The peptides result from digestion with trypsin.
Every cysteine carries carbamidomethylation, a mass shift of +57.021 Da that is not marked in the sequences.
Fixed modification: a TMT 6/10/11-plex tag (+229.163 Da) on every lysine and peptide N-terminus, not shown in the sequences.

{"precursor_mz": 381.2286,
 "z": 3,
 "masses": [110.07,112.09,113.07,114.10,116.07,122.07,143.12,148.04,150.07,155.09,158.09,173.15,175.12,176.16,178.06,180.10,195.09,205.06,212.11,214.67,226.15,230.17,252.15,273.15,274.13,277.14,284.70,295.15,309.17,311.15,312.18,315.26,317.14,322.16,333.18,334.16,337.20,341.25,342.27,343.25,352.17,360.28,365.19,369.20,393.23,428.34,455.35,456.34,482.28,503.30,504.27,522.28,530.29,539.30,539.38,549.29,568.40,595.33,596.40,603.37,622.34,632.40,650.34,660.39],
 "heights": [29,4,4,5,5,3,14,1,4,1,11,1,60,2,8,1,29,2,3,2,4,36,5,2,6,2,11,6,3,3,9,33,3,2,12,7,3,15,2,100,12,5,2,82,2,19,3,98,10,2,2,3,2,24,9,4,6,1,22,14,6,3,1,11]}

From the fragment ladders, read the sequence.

From precursor m/z 381.2286 and charge 3+, the neutral mass comes to 1140.664 Da.

y series (read from the C-terminus; start 19.018, water plus a proton):
y1 175.12: +156.10 = R
y2 312.18: +137.06 = H
y3 369.20: +57.02 = G
y4 482.28: +113.08 = L/I
y5 539.30: +57.02 = G
The whole peptide (MH+) lies 602.37 above the last y ion, matching a gap, not read here

The b series goes from the N-terminus, and its starting value is a proton (1.007):
b1 343.25: +342.24 = L/I with the terminal +229.16
b2 456.34: +113.09 = L/I
b3 603.37: +147.03 = M(+15.99)
b4 660.39: +57.02 = G

Peptide match LIM(+15.99)GIGHR; calc. mass 1140.664 Da. Caveat: nothing in these steps tells L from I.

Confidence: 99%
Interpreted peaks: 110.07 -> Imm-H, 112.09 -> Imm-R-NH3, 158.09 -> y1-NH3, 175.12 -> y1, 195.09 -> internal-GH, 205.06 -> internal-M(+15.99)G, 230.17 -> whole tag, 295.15 -> y2-NH3, 312.18 -> y2, 315.26 -> a1, 343.25 -> b1, 352.17 -> y3-NH3, 365.19 -> internal-GIGH, 369.20 -> y3, 428.34 -> a2, 456.34 -> b2, 482.28 -> y4, 522.28 -> y5-NH3, 539.30 -> y5, 539.38 -> b3-CH4SO, 596.40 -> b4-CH4SO, 603.37 -> b3, 622.34 -> y6-CH4SO, 632.40 -> a4, 660.39 -> b4